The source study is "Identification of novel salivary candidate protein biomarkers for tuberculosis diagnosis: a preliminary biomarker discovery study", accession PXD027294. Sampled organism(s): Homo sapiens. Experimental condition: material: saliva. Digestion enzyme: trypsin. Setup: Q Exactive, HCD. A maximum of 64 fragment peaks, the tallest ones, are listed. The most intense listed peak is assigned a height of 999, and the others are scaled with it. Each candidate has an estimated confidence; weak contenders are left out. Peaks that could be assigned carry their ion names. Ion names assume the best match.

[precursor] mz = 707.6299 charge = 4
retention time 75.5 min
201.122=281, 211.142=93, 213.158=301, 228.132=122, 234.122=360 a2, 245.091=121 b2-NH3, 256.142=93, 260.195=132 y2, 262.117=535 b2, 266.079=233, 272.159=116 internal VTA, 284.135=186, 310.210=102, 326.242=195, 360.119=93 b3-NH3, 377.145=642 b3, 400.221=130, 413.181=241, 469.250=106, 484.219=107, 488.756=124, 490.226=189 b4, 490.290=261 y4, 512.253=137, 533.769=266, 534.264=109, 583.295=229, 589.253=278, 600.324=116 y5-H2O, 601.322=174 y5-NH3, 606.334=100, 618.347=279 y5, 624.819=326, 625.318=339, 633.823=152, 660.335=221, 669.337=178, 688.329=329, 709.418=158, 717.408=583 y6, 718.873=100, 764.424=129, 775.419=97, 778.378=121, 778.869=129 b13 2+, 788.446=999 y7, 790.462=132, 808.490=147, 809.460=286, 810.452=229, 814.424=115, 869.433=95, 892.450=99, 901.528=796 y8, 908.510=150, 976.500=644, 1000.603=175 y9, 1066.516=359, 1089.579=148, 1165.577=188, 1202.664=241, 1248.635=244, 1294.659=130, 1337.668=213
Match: NFDIPKSVRPNDE(co2)VTAVLAVQTELK [very low]